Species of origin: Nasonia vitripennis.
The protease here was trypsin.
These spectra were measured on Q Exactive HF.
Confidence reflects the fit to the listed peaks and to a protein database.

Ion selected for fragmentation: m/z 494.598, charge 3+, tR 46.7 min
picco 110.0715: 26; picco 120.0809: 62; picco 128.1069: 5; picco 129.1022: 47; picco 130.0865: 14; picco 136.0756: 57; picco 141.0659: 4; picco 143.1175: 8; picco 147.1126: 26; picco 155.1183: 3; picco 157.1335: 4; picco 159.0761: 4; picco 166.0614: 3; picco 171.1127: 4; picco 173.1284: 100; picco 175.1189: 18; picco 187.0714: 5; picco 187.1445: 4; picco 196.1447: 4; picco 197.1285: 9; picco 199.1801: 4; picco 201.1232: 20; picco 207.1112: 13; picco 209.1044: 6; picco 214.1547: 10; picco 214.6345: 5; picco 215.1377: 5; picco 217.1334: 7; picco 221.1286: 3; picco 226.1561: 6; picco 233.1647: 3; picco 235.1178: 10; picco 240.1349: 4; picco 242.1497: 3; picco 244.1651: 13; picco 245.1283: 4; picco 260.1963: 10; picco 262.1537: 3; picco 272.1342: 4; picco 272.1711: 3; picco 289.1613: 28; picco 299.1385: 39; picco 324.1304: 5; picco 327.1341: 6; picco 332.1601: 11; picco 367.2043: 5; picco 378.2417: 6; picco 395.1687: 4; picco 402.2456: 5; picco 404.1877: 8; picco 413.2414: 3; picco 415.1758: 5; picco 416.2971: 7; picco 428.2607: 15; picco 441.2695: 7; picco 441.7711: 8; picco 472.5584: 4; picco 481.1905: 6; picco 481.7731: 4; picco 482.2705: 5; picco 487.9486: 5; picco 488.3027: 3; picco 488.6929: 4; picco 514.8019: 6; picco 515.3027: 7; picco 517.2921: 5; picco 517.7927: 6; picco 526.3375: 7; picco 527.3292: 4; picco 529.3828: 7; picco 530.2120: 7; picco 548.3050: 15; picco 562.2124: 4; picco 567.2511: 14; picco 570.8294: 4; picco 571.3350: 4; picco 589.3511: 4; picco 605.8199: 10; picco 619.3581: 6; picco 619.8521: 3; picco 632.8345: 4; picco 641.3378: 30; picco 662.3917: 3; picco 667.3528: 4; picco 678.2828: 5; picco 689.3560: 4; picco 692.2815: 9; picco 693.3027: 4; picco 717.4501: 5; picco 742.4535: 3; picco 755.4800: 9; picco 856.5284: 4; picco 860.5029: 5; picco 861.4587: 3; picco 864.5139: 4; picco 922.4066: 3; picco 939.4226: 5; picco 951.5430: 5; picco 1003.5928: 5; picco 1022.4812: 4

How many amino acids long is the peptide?
The peptide is 14 residues long.

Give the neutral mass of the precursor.
A neutral mass of 1480.772 Da follows from (m/z − 1.00728) × 3.

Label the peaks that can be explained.
y1 = 147.1126; y2 = 260.1963; y5 = 589.3511; y6 = 717.4501; y7 = 864.5139; y8 = 951.5430; y10^2+ = 548.3050; y11^2+ = 605.8199; y12^2+ = 641.3378; b2 = 201.1232; b10 = 1022.4812; y1-H2O = 129.1022; y1-NH3 = 130.0865; a2 = 173.1284; a3 = 244.1651; imm F = 120.0809

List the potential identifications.
1. SIADGSSFKQ(deam)TVLK (prob. 0.98)

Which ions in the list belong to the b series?
b2 and b10.